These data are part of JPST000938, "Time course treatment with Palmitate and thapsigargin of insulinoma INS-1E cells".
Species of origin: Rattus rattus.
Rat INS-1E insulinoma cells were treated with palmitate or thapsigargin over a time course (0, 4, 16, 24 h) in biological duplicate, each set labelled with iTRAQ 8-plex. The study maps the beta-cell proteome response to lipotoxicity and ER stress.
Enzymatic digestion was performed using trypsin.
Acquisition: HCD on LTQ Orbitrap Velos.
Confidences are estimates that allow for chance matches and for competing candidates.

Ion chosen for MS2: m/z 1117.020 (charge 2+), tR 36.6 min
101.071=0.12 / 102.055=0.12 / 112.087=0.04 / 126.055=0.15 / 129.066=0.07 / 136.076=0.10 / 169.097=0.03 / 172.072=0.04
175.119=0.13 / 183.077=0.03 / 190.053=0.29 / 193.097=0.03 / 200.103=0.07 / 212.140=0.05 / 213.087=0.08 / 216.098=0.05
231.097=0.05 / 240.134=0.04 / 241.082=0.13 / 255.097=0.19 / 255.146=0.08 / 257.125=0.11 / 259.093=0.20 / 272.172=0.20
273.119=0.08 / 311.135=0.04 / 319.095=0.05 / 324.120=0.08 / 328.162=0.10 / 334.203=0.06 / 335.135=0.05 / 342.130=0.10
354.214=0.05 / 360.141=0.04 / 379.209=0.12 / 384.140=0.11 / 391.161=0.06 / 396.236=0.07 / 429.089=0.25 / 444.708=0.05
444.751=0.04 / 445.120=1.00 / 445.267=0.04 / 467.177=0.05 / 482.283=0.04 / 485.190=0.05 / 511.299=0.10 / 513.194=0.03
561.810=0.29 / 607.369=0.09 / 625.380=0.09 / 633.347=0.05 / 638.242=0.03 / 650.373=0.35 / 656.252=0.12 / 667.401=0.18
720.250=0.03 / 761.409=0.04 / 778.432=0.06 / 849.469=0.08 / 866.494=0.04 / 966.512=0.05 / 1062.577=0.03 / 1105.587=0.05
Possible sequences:
#1 [Acetyl]-M[Oxidation]EETNGYLDGAQAQPAARPR (0.90)
Modifications: acetylation on the N-terminus and oxidation on M1
Matched intensity: 50%
Protein match: Amino acid transporter (Slc1a4, A6JQ21)
Position in protein: 1-20
Precursor neutral mass: 2232.025 Da
Order not shown by the fragments: E3-G6, Y7-D9, G10-Q12, A13-Q14, P15-R18
Peak identities: imm Q at 101.071; imm E at 102.055; imm R-NH3 at 112.087; imm Y at 136.076; y1 at 175.119; b1 at 190.053; int(PAA) at 240.134; b2-CH4SO at 255.097; y2-NH3 at 255.146; int(GAQ) at 257.125; y2 at 272.172; int(TNG) at 273.119; b2 at 319.095; int(QAQ) at 328.162; int(NGY) at 335.135; int(EET-H2O) at 342.130; int(EET) at 360.141; b3-CH4SO at 384.140; int(PAAR) at 396.236; y4-NH3 at 482.283; b4-CH4SO at 485.190; y11 2+ at 561.810; y6-NH3 at 650.373; b6-CH4SO at 656.252; y6 at 667.401; b6 at 720.250; y7-NH3 at 778.432; y8-NH3 at 849.469; y8 at 866.494; y11-NH3 at 1105.587